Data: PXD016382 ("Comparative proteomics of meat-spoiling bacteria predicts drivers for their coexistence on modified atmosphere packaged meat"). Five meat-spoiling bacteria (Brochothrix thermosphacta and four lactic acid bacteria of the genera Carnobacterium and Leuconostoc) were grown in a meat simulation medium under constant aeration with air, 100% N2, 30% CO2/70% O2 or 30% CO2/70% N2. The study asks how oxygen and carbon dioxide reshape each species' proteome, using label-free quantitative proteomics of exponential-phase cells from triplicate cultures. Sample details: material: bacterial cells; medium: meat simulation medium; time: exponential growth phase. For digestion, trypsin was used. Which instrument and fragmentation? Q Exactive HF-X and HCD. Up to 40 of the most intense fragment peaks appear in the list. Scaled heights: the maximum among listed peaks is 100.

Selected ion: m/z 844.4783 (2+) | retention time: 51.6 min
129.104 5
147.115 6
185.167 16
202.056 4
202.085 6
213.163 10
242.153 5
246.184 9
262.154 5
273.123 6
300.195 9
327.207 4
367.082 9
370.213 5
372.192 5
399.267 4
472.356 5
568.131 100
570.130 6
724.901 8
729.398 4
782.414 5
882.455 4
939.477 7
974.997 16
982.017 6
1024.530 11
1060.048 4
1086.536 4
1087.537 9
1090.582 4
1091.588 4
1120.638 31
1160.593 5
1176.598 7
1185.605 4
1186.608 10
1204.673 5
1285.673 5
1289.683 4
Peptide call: SVLVLGGAGYIGSHMVK (probable, 90%)
Modified residues: none
Molecular formula: C76H126N20O21S
Mass error: +17.4 ppm
Explained intensity: 12%
Observed mass: 1686.942 Da
Residues the ladder does not order: S1-L3, G6-M15
Peaks accounted for:
129.104 5 y(1)-H2O
147.115 6 y(1)
185.167 16 ?
202.056 4 ?
202.085 6 ?
213.163 10 ?
242.153 5 ?
246.184 9 y(2)
262.154 5 ?
273.123 6 ?
300.195 9 b(3)
327.207 4 ?
367.082 9 ?
370.213 5 ?
372.192 5 ?
399.267 4 b(4)
472.356 5 ?
568.131 100 ?
570.130 6 ?
724.901 8 ?
729.398 4 ?
782.414 5 ?
882.455 4 ?
939.477 7 ?
974.997 16 ?
982.017 6 ?
1024.530 11 ?
1060.048 4 ?
1086.536 4 ?
1087.537 9 ?
1090.582 4 ?
1091.588 4 ?
1120.638 31 ?
1160.593 5 ?
1176.598 7 y(12)
1185.605 4 ?
1186.608 10 ?
1204.673 5 ?
1285.673 5 ?
1289.683 4 y(13)